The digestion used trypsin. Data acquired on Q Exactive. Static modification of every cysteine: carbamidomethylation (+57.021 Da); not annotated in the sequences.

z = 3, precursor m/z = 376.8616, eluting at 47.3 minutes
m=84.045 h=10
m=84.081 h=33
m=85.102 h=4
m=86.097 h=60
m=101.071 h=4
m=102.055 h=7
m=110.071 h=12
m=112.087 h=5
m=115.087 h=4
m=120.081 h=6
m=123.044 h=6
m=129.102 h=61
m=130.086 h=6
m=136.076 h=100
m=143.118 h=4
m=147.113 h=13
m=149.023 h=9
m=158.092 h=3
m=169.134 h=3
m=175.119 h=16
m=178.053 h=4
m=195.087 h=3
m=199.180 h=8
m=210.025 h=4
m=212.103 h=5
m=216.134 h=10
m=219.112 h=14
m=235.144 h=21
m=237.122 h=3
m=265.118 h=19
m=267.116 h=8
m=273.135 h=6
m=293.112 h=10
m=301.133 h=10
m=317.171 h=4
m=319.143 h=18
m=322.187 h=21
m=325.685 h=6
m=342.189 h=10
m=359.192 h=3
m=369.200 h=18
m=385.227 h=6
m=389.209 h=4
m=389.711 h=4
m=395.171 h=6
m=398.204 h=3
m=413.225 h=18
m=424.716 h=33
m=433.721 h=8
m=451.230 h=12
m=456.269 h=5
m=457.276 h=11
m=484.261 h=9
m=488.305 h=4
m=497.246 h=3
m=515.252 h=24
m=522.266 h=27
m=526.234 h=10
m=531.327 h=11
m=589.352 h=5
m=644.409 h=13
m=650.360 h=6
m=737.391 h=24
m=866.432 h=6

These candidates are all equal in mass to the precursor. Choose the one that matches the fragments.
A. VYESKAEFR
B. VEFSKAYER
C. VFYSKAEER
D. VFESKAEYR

A (VYESKAEFR). Matched b and y fragment ions: 11 for A, 2 for B, 3 for C and 2 for D.

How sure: 99%
Peaks accounted for:
84.045	E-H2O immonium
84.081	K-NH3 immonium
102.055	E immonium
112.087	R-NH3 immonium
120.081	F immonium
136.076	Y immonium
158.092	y(1)-NH3+
175.119	y(1)+
216.134	int(SK)
235.144	a(2)+
265.118	int(YE-CO)
293.112	int(YE)
317.171	y(5)-NH3++
322.187	y(2)+
325.685	y(5)++
369.200	y(6)++
424.716	y(7)-H2O++
433.721	y(7)++
451.230	y(3)+
515.252	y(8)++
522.266	y(4)+
650.360	y(5)+
737.391	y(6)+
866.432	y(7)+
Probably co-isolated: RGQAALDRLK/3 at m/z 376.56, with y(1)+ 147.113, b(3)+ 342.189, b(4)+ 413.225, b(5)+ 484.261, y(4)+ 531.327, y(5)+ 644.409